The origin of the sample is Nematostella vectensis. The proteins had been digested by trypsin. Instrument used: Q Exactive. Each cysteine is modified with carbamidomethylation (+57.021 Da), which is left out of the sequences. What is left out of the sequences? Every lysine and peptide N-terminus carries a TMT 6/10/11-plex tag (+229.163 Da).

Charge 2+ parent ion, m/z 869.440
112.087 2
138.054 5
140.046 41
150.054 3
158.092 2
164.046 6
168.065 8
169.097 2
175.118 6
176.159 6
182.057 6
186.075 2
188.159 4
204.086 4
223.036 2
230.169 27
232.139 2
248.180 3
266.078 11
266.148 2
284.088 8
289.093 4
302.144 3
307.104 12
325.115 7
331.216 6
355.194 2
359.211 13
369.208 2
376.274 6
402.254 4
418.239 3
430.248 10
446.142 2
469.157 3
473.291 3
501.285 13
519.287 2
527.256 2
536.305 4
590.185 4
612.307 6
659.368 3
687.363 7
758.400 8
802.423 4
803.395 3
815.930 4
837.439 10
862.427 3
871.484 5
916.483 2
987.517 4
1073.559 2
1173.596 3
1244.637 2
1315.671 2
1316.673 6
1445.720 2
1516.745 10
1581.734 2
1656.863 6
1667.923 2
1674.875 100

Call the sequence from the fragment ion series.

The uncharged mass of the precursor at m/z 869.440 (2+) is 1736.865 Da.

y series read C-terminus first; origin at water plus a proton (19.018):
y1 175.118: +156.100 = R
y2 232.139: +57.021 = G
y4 418.239: +186.100 = a gap, perhaps S + V
y5 519.287: +101.048 = T
Gap between the last y ion and the whole peptide (MH+): 1218.59 = unidentified residues

b ladder, starting at 1.007 for a proton, read from the N-terminus:
b1 359.211: +358.204 = E with the terminal +229.16
b2 430.248: +71.037 = A
b3 501.285: +71.037 = A
b4 687.363: +186.078 = W
b5 758.400: +71.037 = A
b6 871.484: +113.084 = L/I

Given the precursor mass, the b ion at 871.484 and the y ion at 519.287 break bonds that are 348.11 apart: unidentified residues

These singly charged ions give only part of the sequence: EAAWAL[348.11]T[186.100]GR. L stands for leucine or isoleucine, which have the same mass.

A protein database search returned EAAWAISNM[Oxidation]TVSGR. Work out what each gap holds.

SNM[Oxidation] weighs 348.110, for the gap of 348.11.
VS weighs 186.100, for the gap of 186.100.
Calculated mass 1736.872 Da; observed 1736.865 Da.

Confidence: 0.99
Labelled peaks: whole tag (230.169); b1 (359.211); b3 (501.285); p-CH4SO(2+) (837.439); b2 (430.248); b5 (758.400); b4 (687.363); y1 (175.118); a1 (331.216); b6 (871.484); y10-CH4SO (987.517); a2 (402.254); y11-CH4SO (1173.596); y4 (418.239); y3-NH3 (302.144); y8-CH4SO (803.395); a4 (659.368); a3 (473.291); y1-NH3 (158.092); y12-CH4SO (1244.637); Imm-R-NH3 (112.087); y13-CH4SO (1315.671); y9-CH4SO (916.483); y5 (519.287); y2 (232.139)